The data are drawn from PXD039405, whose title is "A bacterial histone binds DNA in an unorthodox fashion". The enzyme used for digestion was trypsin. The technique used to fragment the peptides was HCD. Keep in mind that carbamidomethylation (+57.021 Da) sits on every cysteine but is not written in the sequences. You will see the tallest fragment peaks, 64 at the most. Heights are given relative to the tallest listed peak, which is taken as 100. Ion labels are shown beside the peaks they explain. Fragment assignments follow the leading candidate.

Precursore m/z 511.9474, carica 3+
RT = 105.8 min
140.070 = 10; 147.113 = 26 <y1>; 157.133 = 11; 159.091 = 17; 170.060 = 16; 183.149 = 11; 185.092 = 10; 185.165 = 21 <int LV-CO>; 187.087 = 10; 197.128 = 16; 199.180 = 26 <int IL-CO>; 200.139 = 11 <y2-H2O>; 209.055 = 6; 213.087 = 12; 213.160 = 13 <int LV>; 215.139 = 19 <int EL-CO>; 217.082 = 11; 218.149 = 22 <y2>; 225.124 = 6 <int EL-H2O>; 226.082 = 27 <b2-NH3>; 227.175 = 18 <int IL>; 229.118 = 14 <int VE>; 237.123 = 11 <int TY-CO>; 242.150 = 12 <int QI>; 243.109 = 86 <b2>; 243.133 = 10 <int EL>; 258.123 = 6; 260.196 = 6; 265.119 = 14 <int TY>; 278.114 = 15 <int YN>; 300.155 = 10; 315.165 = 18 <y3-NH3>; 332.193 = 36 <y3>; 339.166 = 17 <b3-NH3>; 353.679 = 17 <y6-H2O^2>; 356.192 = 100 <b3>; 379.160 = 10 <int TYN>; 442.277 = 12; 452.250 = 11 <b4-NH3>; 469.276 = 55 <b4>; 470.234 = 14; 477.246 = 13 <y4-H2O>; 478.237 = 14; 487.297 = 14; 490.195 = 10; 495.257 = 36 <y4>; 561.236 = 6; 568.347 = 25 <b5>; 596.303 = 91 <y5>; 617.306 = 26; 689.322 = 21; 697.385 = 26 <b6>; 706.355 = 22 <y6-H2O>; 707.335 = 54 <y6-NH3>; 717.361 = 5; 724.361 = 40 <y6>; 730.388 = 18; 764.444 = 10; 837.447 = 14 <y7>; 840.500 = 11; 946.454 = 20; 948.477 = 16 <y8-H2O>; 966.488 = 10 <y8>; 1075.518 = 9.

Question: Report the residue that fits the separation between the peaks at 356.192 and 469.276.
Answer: The separation is 113.084, consistent with leucine or isoleucine (L/I) at residue mass 113.084.

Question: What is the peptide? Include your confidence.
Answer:
#1 NQILVELQTYNAK | secure, 99%

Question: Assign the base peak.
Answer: m/z 356.192 is b3: the first 3 residues (NQI), charge 1+.